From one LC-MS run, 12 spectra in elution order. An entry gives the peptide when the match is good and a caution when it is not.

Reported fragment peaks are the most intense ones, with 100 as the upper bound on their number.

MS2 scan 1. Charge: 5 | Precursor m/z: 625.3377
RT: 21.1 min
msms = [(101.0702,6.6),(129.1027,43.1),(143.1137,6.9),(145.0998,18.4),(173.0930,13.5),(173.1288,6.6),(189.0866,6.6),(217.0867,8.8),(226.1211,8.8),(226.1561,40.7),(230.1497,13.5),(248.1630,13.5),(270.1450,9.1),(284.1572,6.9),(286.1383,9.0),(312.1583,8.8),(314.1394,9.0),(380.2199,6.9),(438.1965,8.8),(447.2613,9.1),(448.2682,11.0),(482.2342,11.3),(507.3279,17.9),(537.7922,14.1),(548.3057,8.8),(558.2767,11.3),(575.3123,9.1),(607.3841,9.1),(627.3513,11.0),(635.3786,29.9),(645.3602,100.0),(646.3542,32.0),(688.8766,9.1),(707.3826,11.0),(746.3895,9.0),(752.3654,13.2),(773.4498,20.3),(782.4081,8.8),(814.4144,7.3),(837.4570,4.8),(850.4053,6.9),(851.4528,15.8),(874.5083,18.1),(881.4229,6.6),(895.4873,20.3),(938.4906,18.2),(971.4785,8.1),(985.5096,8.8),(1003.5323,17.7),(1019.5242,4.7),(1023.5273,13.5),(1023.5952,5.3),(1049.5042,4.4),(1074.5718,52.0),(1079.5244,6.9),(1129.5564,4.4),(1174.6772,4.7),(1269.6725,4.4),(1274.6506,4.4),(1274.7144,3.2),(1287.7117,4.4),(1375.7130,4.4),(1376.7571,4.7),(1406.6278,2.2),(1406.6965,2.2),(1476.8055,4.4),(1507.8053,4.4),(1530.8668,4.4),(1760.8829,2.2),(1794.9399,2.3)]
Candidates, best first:
- TASEPKPALQPKPATETTTVAETKPTAQTK - 90%
Molecular formula: C135H228N36O48; Monoisotopic mass: 3121.6507 Da; Precursor error: +0.5 ppm; Share of listed intensity explained: 58%; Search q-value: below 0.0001
Peak labels: 645.36 -> y6; 1074.57 -> y10; 129.10 -> y1-H2O; 226.16 -> internal PK; 773.45 -> y7; 895.49 -> b9; 145.10 -> a2; 874.51 -> y8; 507.33 -> internal PKPAL; 1003.53 -> y9; 537.79 -> y10^2+; 1023.53 -> b10; 173.09 -> b2; 230.15 -> y2-H2O; 248.16 -> y2; 707.38 -> b21^3+; 627.35 -> y6-H2O; 270.15 -> internal PAT; 447.26 -> y4; 226.12 -> internal QP; 548.31 -> y5; 782.41 -> b8; 101.07 -> immonium Q; 1476.81 -> y14; 1274.71 -> y12; 1760.88 -> y17-NH3

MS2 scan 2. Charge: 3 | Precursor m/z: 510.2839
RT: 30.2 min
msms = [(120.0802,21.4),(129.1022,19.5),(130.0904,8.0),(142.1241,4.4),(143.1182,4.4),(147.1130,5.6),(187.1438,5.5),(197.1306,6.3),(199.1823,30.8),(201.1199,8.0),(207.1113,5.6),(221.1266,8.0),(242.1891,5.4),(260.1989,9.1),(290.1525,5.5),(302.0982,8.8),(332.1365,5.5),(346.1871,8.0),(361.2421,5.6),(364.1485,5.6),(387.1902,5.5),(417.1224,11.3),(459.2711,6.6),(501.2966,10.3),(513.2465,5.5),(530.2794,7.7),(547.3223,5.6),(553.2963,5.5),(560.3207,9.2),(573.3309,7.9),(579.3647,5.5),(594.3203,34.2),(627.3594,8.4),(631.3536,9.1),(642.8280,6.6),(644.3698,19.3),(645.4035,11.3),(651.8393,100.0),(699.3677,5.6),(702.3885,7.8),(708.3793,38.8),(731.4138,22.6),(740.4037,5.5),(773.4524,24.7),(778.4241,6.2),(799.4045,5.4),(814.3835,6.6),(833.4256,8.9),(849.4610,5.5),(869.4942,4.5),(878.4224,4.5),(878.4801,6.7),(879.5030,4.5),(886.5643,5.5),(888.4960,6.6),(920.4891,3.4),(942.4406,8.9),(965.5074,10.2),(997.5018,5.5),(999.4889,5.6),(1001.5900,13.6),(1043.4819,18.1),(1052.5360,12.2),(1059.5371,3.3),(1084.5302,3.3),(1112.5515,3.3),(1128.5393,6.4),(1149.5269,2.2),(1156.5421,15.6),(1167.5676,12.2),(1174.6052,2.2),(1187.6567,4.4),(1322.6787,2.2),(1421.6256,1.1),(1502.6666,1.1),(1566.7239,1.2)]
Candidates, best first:
- LLDGEDIQRQTIK - 99%
Molecular formula: C65H113N19O23; Monoisotopic mass: 1527.8257 Da; Precursor error: +2.7 ppm; Share of listed intensity explained: 45%; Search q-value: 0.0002; From protein: IF rod domain-containing protein (LOC109047310, A0A8C2BDE3)
Peak labels: 651.84 -> y11^2+; 708.38 -> y12^2+; 594.32 -> y10^2+; 199.18 -> a2; 773.45 -> y6; 129.10 -> y1-H2O; 1001.59 -> y8; 645.40 -> y5; 501.30 -> y8^2+; 260.20 -> y2; 302.10 -> internal DGE; 642.83 -> y11-H2O^2+; 147.11 -> y1; 361.24 -> y3; 699.37 -> y12-H2O^2+; 886.56 -> y7; 242.19 -> y2-H2O; 1187.66 -> y10

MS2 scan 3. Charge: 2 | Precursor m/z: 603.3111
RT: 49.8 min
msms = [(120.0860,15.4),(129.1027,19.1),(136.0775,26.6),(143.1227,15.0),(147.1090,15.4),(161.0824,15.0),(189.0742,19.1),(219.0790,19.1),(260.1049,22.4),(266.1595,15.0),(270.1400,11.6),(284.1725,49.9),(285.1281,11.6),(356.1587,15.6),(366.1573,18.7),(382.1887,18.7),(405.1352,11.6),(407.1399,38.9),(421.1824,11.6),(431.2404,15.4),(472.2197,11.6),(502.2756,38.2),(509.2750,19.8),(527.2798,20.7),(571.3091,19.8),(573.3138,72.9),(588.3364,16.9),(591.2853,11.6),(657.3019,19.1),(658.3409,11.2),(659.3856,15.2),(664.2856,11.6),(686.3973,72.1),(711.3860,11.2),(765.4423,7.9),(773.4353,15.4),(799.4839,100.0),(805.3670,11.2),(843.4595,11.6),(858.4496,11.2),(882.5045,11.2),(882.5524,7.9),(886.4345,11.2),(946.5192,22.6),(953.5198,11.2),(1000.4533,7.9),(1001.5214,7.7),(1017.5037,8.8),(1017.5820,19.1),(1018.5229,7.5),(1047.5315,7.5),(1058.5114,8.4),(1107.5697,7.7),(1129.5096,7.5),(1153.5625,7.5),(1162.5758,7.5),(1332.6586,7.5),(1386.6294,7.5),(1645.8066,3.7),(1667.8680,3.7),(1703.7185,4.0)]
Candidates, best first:
- GMAM[Oxidation]LIAAFHK - 99%
Molecular formula: C54H88N14O13S2; Monoisotopic mass: 1204.6097 Da; Precursor error: -1.7 ppm; Share of listed intensity explained: 51%; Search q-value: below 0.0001
Peak labels: 799.48 -> y7; 573.31 -> y5; 686.40 -> y6; 284.17 -> y2; 407.14 -> b4; 502.28 -> y4; 946.52 -> y8; 260.10 -> b3; 509.28 -> y9^2+; 571.31 -> precursor-CH4SO^2+; 219.08 -> internal AM[Oxidation]; 129.10 -> y1-H2O; 431.24 -> y3; 266.16 -> y2-H2O; 711.39 -> b8-CH4SO; 858.45 -> b9-CH4SO

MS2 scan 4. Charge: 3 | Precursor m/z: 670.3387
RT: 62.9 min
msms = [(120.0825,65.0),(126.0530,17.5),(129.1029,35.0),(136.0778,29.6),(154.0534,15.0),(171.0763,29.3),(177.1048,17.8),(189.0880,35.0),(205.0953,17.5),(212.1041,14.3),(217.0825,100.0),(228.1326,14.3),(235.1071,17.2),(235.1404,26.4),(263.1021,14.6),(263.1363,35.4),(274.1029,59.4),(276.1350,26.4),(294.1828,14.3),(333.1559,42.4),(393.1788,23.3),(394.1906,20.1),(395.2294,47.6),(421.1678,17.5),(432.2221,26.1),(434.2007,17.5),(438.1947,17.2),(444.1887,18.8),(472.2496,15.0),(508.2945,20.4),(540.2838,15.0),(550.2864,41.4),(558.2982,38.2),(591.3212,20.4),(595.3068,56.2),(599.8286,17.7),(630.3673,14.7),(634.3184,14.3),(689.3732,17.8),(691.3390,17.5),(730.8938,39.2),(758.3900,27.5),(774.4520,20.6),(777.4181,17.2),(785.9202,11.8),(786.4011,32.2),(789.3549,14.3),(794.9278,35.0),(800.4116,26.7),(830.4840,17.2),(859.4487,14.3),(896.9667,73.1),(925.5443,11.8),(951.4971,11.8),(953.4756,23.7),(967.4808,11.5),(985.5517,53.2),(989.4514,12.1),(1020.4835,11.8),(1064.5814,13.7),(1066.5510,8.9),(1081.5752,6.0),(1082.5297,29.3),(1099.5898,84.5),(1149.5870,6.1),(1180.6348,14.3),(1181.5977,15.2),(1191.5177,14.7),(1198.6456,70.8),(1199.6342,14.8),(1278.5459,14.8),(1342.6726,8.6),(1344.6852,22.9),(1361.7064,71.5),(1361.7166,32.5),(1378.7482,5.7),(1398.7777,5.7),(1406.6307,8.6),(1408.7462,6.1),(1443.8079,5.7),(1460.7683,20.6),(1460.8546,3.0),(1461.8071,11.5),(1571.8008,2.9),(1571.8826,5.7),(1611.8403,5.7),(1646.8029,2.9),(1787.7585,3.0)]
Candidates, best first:
- SEGFQVYVNGKELYTFK - 99%
Molecular formula: C94H137N21O28; Monoisotopic mass: 2007.9942 Da; Precursor error: +0.0 ppm; Share of listed intensity explained: 62%; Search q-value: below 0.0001; From protein: Uncharacterized protein lgals4 isoform X3 (lgals4, A0A9R0BDJ3)
Peak labels: 217.08 -> b2; 1099.59 -> y9; 896.97 -> y15^2+; 1361.71 -> y11; 1198.65 -> y10; 120.08 -> immonium F; 274.10 -> b3; 985.55 -> y8; 395.23 -> y3; 333.16 -> internal GFQ; 550.29 -> y9^2+; 730.89 -> y12^2+; 558.30 -> y4; 129.10 -> y1-H2O; 189.09 -> a2; 794.93 -> y13^2+; 786.40 -> y13-NH3^2+; 136.08 -> immonium Y; 800.41 -> y6; 276.14 -> internal FQ; 432.22 -> internal GFQV; 393.18 -> a4; 1344.69 -> y11-NH3; 1460.77 -> y12; 591.32 -> y10-NH3^2+; 599.83 -> y10^2+; 205.10 -> internal GF; 421.17 -> b4; 434.20 -> internal YVNG; 1181.60 -> y10-NH3; 540.28 -> y4-H2O; 859.45 -> y14-H2O^2+; 228.13 -> internal QV; 294.18 -> y2; 1180.63 -> y10-H2O; 785.92 -> y13-H2O^2+; 1081.58 -> y9-H2O; 1571.80 -> y13-NH3

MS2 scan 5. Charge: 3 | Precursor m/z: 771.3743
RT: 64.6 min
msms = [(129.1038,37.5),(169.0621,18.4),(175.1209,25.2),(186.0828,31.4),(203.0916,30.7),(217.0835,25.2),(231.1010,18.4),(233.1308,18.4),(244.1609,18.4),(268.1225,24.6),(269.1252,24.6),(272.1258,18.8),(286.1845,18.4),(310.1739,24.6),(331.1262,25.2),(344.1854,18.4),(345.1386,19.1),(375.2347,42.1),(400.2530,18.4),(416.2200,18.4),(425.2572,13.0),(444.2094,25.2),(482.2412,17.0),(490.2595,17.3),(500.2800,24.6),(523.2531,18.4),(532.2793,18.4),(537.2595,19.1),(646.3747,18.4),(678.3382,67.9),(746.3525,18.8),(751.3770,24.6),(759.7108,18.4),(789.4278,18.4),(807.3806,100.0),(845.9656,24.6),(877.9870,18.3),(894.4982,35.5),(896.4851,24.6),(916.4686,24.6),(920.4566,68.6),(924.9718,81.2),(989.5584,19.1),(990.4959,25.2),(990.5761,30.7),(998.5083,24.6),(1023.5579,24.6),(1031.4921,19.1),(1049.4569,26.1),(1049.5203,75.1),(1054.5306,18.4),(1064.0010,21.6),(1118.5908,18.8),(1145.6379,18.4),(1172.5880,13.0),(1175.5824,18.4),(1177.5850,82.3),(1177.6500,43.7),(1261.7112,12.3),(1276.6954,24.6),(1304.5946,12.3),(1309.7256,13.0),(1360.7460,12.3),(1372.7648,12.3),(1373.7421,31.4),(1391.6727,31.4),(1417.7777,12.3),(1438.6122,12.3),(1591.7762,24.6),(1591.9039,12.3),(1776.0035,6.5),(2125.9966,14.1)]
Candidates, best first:
- GQM[Oxidation]MGTVTVDVKEIESTDLSR - 70%
- GQMM[Oxidation]GTVTVDVKEIESTDLSR - 25%
Too few site-determining ions to place the modification firmly.
Peak labels under the best match: 807.38 -> y7; 1177.59 -> y10; 924.97 -> y17^2+; 1049.52 -> y9; 920.46 -> y8; 678.34 -> y6; 375.23 -> y3; 186.08 -> b2; 1391.67 -> y12; 175.12 -> y1; 990.50 -> y18^2+; 1276.70 -> y11; 269.13 -> b3-CH4SO; 896.49 -> y16^2+; 916.47 -> y17-NH3^2+; 1064.00 -> y19^2+; 1031.49 -> y9-H2O; 169.06 -> b2-NH3; 490.26 -> y4

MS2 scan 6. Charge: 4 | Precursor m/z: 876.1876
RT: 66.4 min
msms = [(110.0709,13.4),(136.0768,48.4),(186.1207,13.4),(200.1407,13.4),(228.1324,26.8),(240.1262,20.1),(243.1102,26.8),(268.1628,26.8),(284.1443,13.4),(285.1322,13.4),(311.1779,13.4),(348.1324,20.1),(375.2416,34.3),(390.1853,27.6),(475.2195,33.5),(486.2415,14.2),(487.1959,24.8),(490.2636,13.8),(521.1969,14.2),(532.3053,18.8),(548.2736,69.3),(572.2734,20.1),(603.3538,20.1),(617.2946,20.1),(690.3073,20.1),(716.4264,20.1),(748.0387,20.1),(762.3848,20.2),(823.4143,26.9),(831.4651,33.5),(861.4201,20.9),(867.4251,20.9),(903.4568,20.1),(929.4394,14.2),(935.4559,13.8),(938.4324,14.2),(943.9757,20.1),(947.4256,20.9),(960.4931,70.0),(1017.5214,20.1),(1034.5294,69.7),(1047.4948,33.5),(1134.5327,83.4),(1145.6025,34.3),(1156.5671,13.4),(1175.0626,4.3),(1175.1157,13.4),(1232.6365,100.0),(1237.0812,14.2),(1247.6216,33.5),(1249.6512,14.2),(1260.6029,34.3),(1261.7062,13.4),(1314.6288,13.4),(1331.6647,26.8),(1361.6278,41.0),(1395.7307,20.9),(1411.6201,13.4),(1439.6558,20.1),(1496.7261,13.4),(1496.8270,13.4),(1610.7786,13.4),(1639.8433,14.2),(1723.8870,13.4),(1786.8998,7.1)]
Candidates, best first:
- VSVVQYSRDPEAHFYLNTYSGKEDILDTVR - 99%
Molecular formula: C156H237N41O51; Monoisotopic mass: 3500.7212 Da; Precursor error: +0.0 ppm; Share of listed intensity explained: 48%; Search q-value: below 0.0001
Peak labels: 1232.64 -> y11; 960.49 -> y8; 1034.53 -> b9; 136.08 -> immonium Y; 1260.60 -> b11; 375.24 -> y3; 1145.60 -> y10; 831.47 -> y7; 823.41 -> y21^3+; 228.13 -> internal VQ; 268.16 -> b3-H2O; 1331.66 -> b12; 1395.73 -> y12; 603.35 -> y5; 716.43 -> y6; 748.04 -> y19^3+; 943.98 -> y16^2+; 1017.52 -> y17^2+; 929.44 -> b24^3+; 490.26 -> y4; 935.46 -> y16-NH3^2+; 110.07 -> immonium H; 200.14 -> internal VQ-CO; 285.13 -> internal HF; 1314.63 -> b12-NH3; 1610.78 -> y14; 1723.89 -> y15

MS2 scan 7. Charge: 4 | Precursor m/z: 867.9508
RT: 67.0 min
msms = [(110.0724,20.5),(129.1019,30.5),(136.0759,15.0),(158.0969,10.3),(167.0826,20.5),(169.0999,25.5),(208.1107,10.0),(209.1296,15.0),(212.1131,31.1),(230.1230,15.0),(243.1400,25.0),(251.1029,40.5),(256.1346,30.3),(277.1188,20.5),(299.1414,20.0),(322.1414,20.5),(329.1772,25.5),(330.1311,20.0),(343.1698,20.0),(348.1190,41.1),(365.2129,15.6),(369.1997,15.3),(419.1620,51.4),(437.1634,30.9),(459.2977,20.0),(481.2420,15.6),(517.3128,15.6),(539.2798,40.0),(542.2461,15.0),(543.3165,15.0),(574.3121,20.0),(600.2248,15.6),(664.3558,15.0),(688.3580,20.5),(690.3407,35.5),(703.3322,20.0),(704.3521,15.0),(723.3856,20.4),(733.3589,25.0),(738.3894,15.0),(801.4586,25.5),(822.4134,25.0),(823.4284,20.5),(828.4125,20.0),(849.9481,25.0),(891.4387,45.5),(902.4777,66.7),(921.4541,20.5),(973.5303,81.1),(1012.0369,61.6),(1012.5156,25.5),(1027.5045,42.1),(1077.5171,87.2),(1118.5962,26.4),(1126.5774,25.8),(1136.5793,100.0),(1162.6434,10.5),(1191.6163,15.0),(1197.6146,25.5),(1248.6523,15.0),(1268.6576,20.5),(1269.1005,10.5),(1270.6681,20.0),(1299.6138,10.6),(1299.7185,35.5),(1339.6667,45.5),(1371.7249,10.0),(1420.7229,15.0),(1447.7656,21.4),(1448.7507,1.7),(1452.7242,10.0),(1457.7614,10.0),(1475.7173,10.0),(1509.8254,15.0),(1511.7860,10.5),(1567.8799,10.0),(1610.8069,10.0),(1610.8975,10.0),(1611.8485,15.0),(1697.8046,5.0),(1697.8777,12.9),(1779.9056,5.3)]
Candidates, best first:
- TSAHTGPVASPALEQPNISTGLAAAVLSHC[Carbamidomethyl]QVQR - 90%
Molecular formula: C147H242N46O49S; Monoisotopic mass: 3467.7579 Da; Precursor error: +4.7 ppm; Share of listed intensity explained: 31%; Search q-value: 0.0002
Peak labels: 1136.58 -> b24^2+; 1077.52 -> b12; 891.44 -> b10-H2O; 1339.67 -> y12; 1027.50 -> y8; 539.28 -> b12^2+; 690.34 -> y5; 1126.58 -> y9; 1197.61 -> y10; 733.36 -> b8-H2O; 822.41 -> b9; 110.07 -> immonium H; 921.45 -> b19-NH3^2+; 1268.66 -> y11; 343.17 -> y8^3+; 1509.83 -> y14; 1697.88 -> y16; 1457.76 -> y28^2+; 1448.75 -> y28-H2O^2+

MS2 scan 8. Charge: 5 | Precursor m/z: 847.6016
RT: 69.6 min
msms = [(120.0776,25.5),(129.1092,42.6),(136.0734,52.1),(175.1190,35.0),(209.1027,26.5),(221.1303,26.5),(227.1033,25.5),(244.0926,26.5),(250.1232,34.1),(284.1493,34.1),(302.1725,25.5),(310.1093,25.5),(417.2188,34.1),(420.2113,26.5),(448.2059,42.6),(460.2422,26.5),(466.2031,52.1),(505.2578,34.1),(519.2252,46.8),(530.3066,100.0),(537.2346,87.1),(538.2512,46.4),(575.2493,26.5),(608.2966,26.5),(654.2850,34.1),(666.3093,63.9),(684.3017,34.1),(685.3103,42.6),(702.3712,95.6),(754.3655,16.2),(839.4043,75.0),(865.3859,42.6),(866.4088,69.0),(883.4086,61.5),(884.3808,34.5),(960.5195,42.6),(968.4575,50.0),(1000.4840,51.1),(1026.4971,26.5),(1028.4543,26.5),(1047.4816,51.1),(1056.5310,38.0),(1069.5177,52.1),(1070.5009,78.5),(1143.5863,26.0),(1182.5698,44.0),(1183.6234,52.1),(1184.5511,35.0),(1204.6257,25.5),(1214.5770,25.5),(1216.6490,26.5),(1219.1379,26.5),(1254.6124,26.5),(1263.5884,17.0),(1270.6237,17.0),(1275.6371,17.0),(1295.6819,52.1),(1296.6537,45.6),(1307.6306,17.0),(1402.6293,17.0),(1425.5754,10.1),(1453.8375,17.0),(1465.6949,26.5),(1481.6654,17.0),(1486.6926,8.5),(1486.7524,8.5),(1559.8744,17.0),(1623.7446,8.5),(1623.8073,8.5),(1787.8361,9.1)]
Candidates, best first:
- EGAAHAFAQYNM[Oxidation]DQFTPVKLDGSEESVLITEHGDLGQGR - 90%
Molecular formula: C182H277N51O64S; Monoisotopic mass: 4232.9709 Da; Precursor error: +0.2 ppm; Share of listed intensity explained: 42%; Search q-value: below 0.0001
Peak labels: 530.31 -> y5; 537.23 -> b6; 839.40 -> y8; 666.31 -> b7-H2O; 883.41 -> b9; 1069.52 -> y10; 136.07 -> immonium Y; 466.20 -> b5; 1295.68 -> y12; 968.46 -> y9; 519.23 -> b6-H2O; 1182.57 -> y11; 865.39 -> b9-H2O; 1056.53 -> y20^2+; 175.12 -> y1; 417.22 -> y4; 654.29 -> b12^2+; 684.30 -> b7; 209.10 -> internal AH; 244.09 -> internal DQ; 420.21 -> y8^2+; 1028.45 -> b10-H2O

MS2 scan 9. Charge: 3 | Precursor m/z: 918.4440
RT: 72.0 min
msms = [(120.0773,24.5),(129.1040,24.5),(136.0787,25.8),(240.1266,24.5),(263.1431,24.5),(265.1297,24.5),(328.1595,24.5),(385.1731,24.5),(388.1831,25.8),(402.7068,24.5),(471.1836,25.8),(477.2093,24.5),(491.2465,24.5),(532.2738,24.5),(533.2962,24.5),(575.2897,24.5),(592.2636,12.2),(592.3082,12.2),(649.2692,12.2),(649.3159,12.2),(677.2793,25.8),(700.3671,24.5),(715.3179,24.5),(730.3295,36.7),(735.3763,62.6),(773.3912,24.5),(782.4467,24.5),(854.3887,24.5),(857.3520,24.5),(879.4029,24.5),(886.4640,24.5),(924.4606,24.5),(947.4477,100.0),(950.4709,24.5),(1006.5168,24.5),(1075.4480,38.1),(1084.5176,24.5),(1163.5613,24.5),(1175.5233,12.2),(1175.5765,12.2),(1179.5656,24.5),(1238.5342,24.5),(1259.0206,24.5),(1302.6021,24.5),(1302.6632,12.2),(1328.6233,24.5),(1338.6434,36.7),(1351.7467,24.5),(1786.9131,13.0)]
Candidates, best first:
- KVGEDM[Oxidation]HTIGFAIYEVPDEFVGQR - 90%
Molecular formula: C123H185N31O39S; Monoisotopic mass: 2752.3167 Da; Precursor error: -2.4 ppm; Share of listed intensity explained: 23%; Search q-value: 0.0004; From protein: Calpain-2 catalytic subunit (A0A8C2GA41)
Peak labels: 947.45 -> y8; 735.38 -> y6; 1338.64 -> y11; 1084.52 -> b10; 265.13 -> b5^2+; 1302.60 -> b12; 1175.58 -> y10

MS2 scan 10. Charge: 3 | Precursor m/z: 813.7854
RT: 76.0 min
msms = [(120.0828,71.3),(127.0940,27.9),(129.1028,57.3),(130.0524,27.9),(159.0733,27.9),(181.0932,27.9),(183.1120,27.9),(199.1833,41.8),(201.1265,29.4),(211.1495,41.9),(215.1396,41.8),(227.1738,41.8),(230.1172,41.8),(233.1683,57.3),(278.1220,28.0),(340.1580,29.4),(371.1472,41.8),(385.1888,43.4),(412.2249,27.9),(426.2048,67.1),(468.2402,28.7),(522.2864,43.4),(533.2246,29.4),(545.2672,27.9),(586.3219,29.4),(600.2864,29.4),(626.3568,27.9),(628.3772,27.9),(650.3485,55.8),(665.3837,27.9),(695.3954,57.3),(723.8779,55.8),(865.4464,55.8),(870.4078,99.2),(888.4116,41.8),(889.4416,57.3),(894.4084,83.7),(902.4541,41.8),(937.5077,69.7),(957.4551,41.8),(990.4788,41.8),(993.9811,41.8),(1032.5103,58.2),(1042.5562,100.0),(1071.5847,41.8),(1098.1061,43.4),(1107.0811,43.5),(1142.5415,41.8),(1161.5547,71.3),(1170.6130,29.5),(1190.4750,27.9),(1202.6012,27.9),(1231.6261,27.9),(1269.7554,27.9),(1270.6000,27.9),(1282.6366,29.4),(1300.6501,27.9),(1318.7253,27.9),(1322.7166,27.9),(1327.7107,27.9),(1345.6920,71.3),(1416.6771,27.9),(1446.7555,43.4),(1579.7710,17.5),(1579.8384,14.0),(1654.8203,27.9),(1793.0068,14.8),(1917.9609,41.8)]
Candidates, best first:
- LLEPLVTQVTTLVNSSNKGPSNK - 90%
Molecular formula: C106H183N29O36; Monoisotopic mass: 2438.3381 Da; Precursor error: -1.5 ppm; Share of listed intensity explained: 23%; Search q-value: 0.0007
Peak labels: 1042.56 -> y20^2+; 1345.69 -> y13; 937.51 -> y18^2+; 1032.51 -> y10; 129.10 -> y1-H2O; 723.88 -> y14^2+; 1107.08 -> y21^2+; 1098.11 -> y21-H2O^2+; 1446.76 -> y14; 199.18 -> a2; 227.17 -> b2; 1327.71 -> y13-H2O

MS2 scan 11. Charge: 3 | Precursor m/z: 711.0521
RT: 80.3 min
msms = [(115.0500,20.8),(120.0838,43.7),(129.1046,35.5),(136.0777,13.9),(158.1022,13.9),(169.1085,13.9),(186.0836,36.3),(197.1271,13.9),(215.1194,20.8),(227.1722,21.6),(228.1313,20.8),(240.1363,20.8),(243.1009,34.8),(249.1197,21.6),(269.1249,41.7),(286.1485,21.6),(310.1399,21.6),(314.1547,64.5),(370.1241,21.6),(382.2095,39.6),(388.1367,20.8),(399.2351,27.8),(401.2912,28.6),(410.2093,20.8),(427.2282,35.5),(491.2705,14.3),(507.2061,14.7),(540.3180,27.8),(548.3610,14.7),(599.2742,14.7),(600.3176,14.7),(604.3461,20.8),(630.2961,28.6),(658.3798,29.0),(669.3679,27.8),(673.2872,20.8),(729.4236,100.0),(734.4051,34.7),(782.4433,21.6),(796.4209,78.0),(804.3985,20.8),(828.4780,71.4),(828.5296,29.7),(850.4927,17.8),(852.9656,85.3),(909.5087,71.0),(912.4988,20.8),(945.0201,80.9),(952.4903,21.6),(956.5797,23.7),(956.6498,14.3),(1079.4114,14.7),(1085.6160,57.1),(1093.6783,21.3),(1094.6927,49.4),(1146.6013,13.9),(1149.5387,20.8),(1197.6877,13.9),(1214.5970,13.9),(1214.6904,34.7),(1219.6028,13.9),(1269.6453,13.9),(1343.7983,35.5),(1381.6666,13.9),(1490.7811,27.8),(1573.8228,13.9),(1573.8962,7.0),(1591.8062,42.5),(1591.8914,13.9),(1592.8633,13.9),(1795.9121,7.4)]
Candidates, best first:
- GGQALITFEEEKVAEQILR - 99%
Molecular formula: C94H155N25O31; Monoisotopic mass: 2130.1321 Da; Precursor error: +1.1 ppm; Share of listed intensity explained: 46%; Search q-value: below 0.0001
Peak labels: 729.42 -> y6; 852.97 -> y14^2+; 945.02 -> y16^2+; 796.42 -> y13^2+; 828.48 -> y7; 909.51 -> y15^2+; 1085.62 -> y9; 1591.81 -> y13; 427.23 -> b5; 1214.69 -> y10; 658.38 -> y5; 401.29 -> y3; 399.24 -> a5; 540.32 -> b6; 1490.78 -> y12; 956.58 -> y8; 370.12 -> internal EEE-H2O; 115.05 -> b2; 388.14 -> internal EEE; 410.21 -> b5-NH3; 507.21 -> internal TFEE; 1573.82 -> y13-H2O

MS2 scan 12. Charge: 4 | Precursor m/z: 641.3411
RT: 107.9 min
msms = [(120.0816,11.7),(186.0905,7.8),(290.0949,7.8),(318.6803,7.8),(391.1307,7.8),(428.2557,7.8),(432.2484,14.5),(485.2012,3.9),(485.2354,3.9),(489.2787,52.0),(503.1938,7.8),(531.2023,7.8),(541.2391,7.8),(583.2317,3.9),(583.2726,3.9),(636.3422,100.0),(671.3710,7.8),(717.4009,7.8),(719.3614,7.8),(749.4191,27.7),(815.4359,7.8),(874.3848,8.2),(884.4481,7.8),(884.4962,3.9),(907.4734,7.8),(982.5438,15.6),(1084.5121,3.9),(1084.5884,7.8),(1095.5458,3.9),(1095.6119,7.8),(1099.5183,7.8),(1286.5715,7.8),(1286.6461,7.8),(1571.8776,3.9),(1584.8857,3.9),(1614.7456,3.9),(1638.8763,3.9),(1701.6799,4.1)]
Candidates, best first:
- SSDNVDTPASSLKELGVLIFGIGSR - 60%
Peak labels: 636.34 -> y6; 489.28 -> y5; 749.42 -> y7; 432.25 -> y4; 120.08 -> immonium F; 290.09 -> b3; 318.68 -> y6^2+; 907.47 -> b18^2+; 485.20 -> b5-H2O; 1571.88 -> y15-NH3

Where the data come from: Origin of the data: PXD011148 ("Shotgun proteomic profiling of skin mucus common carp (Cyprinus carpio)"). Derived from Cyprinus carpio. Sample conditions: material: skin mucus; treatment: non-exposed control; group: non-exposed control. The sample was digested using trypsin. These spectra were measured on TripleTOF 5600.